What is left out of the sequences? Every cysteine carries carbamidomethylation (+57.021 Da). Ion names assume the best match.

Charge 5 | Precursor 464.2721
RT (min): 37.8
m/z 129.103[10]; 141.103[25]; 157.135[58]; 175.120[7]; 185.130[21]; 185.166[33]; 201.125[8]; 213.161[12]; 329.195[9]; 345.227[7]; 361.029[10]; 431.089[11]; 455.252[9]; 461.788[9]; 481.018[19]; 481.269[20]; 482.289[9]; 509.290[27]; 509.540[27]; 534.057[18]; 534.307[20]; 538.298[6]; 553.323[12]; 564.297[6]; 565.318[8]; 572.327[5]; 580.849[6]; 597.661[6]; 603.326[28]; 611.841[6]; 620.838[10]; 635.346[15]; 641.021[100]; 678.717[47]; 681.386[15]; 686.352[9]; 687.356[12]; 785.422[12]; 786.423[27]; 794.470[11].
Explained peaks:
* 175.120 = y(1) +R
* 345.227 = y(3) +GI
* 482.289 = y(4) +H
* 553.323 = y(5) +A
* 681.386 = y(6) +Q
* 794.470 = y(7) +L
* 461.788 = y(8) 2+ +K
* 603.326 = y(16) 3+
* 641.021 = y(17) 3+ +L
* 678.717 = y(18) 3+ +L
* 185.130 = b(2) +AI
* 157.135 = a(2)
* 185.166 = int(IV-CO)
* 213.161 = int(IV)
Proposed sequence: AIVLLDREQGGKDKLQAHGIR
Reliability: high, 99%
Modified residues: none | Elemental formula: C100H173N33O30 | Monoisotopic mass: 2316.3026 Da | Precursor error: +9.3 ppm | Intensity explained: 52% | Cleavages seen: 11 of 20 | Source protein: Uridine 5'-monophosphate synthase (UMPS, P11172) | Taxon: Homo sapiens | Observed mass: 2316.324 Da

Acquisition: Species: Homo sapiens. Dissociation method: HCD.